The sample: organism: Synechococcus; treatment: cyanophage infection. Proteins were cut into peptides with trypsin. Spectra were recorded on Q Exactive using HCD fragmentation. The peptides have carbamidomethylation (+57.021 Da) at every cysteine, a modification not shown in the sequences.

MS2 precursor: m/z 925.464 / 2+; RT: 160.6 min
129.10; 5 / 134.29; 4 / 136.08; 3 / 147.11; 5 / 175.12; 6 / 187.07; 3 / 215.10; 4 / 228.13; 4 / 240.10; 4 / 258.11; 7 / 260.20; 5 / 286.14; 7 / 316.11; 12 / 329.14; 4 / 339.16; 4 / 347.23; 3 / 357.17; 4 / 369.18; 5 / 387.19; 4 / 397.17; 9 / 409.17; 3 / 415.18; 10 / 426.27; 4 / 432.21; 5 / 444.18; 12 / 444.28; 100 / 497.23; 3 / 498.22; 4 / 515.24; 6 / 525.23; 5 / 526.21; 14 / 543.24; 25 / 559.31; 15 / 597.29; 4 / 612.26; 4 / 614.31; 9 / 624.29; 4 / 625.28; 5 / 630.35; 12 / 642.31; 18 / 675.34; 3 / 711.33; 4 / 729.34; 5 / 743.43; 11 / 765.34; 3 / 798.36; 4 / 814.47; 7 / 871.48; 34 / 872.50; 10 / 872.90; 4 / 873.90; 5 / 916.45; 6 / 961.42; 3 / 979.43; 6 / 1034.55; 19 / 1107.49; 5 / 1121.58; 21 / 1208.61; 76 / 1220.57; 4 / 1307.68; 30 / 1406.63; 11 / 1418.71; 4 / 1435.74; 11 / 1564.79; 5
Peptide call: VN[+0.9840]AEQVSSYGALADPSLK (98%)
PTMs: deamidation on N2; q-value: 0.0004; Measured neutral mass: 1848.913 Da; Order not fixed by the main ion series: V1-N2
Identified fragments: y1 +K at 147.11, y2 +L at 260.20, y3 +S at 347.23, y4 +P at 444.28, y5 +D at 559.31, y6 +A at 630.35, y7 +L at 743.43, y8 +A at 814.47, y9 +G at 871.48, y10 +Y at 1034.55, y11 +S at 1121.58, y12 +S at 1208.61, y13 +V at 1307.68, y14 +Q at 1435.74, y15 +E at 1564.79, b2 +VN[+0.9840] at 215.10, b3 +A at 286.14, b4 +E at 415.18, b5 +Q at 543.24, b6 +V at 642.31, b7 +S at 729.34, b9 +SY at 979.43, b11 +GA at 1107.49, b12 +L at 1220.57, b14 +AD at 1406.63, y1-18 at 129.10, y14-17 at 1418.71, b4-18 at 397.17, b5-18 at 525.23, b5-17 at 526.21, b6-18 at 624.29, b6-17 at 625.28, b7-18 at 711.33, b8-18 at 798.36, b9-18 at 961.42, a4 at 387.19, a5 at 515.24, a6 at 614.31, p-18(2+) at 916.45, N[+0.9840]A internal at 187.07, QV internal at 228.13, EQ-18 internal at 240.10, EQ internal at 258.11, N[+0.9840]AE internal at 316.11, AEQ internal at 329.14, EQV-18 internal at 339.16, EQV internal at 357.17, Y immonium at 136.08